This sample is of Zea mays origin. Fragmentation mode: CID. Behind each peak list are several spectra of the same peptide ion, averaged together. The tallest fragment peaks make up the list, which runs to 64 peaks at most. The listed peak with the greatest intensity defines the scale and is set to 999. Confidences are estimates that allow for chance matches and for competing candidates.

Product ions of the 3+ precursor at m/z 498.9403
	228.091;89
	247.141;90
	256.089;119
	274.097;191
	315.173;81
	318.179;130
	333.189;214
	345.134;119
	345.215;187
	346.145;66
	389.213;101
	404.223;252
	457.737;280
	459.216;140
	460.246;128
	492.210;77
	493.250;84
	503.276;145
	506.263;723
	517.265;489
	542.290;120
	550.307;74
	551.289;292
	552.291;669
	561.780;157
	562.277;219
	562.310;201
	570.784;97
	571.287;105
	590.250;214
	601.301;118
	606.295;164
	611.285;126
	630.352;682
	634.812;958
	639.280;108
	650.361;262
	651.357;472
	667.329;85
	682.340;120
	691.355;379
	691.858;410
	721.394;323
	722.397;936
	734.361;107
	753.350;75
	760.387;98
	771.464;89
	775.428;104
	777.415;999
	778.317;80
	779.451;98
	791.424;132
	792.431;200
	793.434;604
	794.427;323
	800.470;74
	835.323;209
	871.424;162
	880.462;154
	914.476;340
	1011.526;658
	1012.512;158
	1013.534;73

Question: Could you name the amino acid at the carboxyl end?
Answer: Arginine [R].

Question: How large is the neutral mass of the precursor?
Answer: The value is 1493.799 Da, the product of (m/z − 1.00728) and 3.

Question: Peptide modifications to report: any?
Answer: The answer is no.

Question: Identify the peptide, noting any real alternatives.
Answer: ILGAEPHFLGDGIR (confident, 99%)

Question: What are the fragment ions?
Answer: [(345.215, "y3"), (460.246, "y4"), (517.265, "y5"), (630.352, "y6"), (777.415, "y7"), (389.213, "y7++"), (914.476, "y8"), (457.737, "y8++"), (1011.526, "y9"), (506.263, "y9++"), (570.784, "y10++"), (606.295, "y11++"), (634.812, "y12++"), (691.355, "y13++"), (760.387, "y7-NH3"), (561.780, "y10-H2O++"), (562.277, "y10-NH3++"), (682.340, "y13-H2O++"), (493.250, "precursor-NH3+++"), (318.179, "internal-FLG"), (552.291, "internal-PHFLG"), (571.287, "y10++ isotope"), (691.858, "y13++ isotope")]

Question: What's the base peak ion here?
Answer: The ion observed at m/z 777.415 is y7. It represents the last 7 residues (FLGDGIR), charge 1+.

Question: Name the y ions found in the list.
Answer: y3, y4, y5, y6, y7, y8, y9, y10, y11, y12 and y13.

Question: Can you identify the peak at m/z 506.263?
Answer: The identity of the m/z 506.263 peak is y9++: the last 9 residues (PHFLGDGIR), charge 2+.